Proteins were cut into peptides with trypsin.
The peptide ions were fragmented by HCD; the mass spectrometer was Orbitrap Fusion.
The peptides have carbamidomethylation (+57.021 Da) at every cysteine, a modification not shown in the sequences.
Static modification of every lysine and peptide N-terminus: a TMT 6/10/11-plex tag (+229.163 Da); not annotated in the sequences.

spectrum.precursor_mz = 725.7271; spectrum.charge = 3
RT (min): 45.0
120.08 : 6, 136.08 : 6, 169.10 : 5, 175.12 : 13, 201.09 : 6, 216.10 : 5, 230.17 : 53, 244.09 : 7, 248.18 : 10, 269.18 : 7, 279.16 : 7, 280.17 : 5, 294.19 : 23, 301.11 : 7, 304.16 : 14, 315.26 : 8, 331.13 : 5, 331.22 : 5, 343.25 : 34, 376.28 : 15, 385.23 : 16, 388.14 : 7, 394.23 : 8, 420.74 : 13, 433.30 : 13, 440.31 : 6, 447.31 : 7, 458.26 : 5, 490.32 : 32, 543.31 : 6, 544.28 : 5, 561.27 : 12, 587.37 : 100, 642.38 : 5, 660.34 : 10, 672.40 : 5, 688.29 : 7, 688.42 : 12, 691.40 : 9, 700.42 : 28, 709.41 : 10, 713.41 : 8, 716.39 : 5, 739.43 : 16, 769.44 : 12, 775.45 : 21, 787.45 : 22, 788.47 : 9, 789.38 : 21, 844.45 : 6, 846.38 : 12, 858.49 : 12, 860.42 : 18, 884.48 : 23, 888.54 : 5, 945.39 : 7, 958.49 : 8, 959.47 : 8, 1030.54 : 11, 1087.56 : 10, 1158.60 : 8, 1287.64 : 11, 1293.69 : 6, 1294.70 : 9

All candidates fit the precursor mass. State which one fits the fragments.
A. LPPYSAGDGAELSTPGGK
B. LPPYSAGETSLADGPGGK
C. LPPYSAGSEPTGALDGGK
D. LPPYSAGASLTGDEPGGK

A. Matched fragment ions of the b and y series: 17 for A, 10 for B, 8 for C and 10 for D.

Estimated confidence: confident, 99%
Labelled peaks: 136.08 imm. Y; 201.09 internal-AE; 216.10 internal-SAG; 230.17 cleaved tag; 244.09 internal-AGD; 294.19 y4++; 301.11 internal-AGDG; 315.26 a1; 331.13 internal-SAGD; 343.25 b1; 376.28 y1; 433.30 y2; 440.31 b2; 490.32 y3; 587.37 y4; 688.42 y5; 700.42 b4; 769.44 b5-H2O; 775.45 y6; 787.45 b5; 858.49 b6; 888.54 y7; 1030.54 b8; 1087.56 b9; 1158.60 b10; 1287.64 b11